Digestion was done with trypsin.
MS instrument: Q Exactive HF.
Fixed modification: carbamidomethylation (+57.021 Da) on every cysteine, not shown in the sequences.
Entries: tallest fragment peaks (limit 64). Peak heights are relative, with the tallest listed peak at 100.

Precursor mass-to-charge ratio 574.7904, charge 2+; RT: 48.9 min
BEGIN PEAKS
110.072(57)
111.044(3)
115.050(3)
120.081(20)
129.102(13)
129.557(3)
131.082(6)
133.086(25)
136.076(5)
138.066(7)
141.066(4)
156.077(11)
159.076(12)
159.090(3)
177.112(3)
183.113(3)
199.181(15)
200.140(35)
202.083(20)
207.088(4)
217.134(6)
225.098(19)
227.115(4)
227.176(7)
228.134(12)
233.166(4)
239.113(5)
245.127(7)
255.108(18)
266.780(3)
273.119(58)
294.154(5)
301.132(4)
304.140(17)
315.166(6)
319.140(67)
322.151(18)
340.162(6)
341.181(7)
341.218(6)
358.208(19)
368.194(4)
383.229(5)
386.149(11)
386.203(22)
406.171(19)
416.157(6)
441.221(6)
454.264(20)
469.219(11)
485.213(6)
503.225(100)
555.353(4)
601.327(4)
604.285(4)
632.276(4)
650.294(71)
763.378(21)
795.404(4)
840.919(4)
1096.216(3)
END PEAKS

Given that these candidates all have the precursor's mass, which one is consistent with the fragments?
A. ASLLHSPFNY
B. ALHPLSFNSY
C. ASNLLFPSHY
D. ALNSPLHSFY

Option C, ASNLLFPSHY.

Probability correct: 0.99
Peak annotations: 503.225 y4 | 650.294 y5 | 319.140 y2 | 273.119 b3 | 110.072 immonium H | 200.140 int. NL-CO | 386.203 b4 | 763.378 y6 | 202.083 int. SN | 120.081 immonium F | 406.171 y3 | 225.098 int. SH | 358.208 a4 | 322.151 int. PSH | 255.108 b3-H2O | 304.140 int. PSH-H2O | 199.181 int. LL-CO | 228.134 int. NL | 159.076 b2 | 469.219 int. FPSH | 227.176 int. LL | 245.127 a3 | 131.082 a2 | 485.213 y4-H2O | 315.166 int. SNL | 341.218 int. NLL | 136.076 immonium Y | 301.132 y2-H2O | 141.066 b2-H2O | 207.088 int. SH-H2O | 368.194 b4-H2O